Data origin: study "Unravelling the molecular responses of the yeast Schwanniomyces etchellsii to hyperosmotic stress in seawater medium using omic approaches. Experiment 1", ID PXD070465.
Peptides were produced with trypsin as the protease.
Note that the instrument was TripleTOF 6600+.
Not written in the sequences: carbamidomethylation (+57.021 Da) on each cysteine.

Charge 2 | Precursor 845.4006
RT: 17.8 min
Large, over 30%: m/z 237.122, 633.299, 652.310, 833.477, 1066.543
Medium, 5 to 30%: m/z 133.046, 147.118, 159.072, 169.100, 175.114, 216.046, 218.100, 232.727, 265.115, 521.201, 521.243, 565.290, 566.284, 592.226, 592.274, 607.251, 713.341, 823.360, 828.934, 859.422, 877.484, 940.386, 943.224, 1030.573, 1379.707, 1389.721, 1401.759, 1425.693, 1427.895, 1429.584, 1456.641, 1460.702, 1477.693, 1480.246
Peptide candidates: {"TYTGSNPFAVSETTSK": "90%"}
Formula: C73H112N18O28
Precursor error: -1.6 ppm
Intensity explained: 34%
Bond coverage: 5 of 15
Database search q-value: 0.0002
Precursor neutral mass: 1688.787 Da
Identified fragments: {"y5": 565.290, "y6": 652.310, "y10": 1066.543, "y14": 1425.693, "y14++": 713.341, "b2": 265.115, "b14": 1456.641, "a2": 237.122}